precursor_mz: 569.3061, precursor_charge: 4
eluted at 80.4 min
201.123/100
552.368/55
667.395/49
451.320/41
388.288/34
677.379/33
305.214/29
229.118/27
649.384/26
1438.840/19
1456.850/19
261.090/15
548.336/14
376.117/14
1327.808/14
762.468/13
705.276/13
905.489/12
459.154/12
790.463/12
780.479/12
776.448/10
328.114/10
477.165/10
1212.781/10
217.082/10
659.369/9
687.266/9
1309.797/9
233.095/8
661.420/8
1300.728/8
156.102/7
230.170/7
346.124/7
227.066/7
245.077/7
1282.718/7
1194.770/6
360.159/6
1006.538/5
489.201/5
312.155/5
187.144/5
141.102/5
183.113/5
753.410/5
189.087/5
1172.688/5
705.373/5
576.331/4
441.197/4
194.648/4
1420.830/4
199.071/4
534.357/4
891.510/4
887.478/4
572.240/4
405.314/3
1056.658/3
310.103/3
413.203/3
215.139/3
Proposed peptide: DIMEDTIEDK[TMTpro]LDTK[TMTpro], very high
Modifications: a TMTpro tag on K10 and a TMTpro tag on K14 | Theoretical neutral mass: 2273.1958 Da | Bond coverage: 11 of 13 | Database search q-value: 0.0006 | From protein: Syntaxin-binding protein 1 (Stxbp1, P61765) | Position in protein: 484-497 | Taxon: Rattus norvegicus | Measured neutral mass: 2273.195 Da
Annotated peaks:
ion	m/z
a2	201.123
y2	552.368
y3	667.395
y1	451.320
internal EDK[TMTpro]	677.379
tag ion	305.214
b2	229.118
y3-H2O	649.384
y7-H2O	1438.840
y7	1456.850
internal ME	261.090
internal DK[TMTpro]	548.336
internal MED	376.117
y6	1327.808
y4-H2O	762.468
b6	705.276
internal IEDK[TMTpro]	790.463
y4	780.479
internal DK[TMTpro]LD	776.448
internal EDT-H2O	328.114
internal MEDT	477.165
y5	1212.781
internal DT	217.082
internal EDK[TMTpro]-H2O	659.369
b6-H2O	687.266
y6-H2O	1309.797
internal ME-CO	233.095
internal DK[TMTpro]L	661.420
internal EDT	346.124
internal ED-H2O	227.066
internal ED	245.077
y5-H2O	1194.770
b3	360.159
b4	489.201
internal TI-CO	187.144
internal DT-CO	189.087
internal DT-H2O	199.071
y2-H2O	534.357
internal TI	215.139

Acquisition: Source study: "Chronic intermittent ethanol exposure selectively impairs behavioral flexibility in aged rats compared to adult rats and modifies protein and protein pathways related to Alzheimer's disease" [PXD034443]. Species of origin: Rattus norvegicus. Experimental condition: material: hippocampus; time: young adult (8 weeks old at start); tmt mix: ethanol gavage and water gavage rats; fraction: 12. The protease here was trypsin. The measurements were made on Q Exactive HF.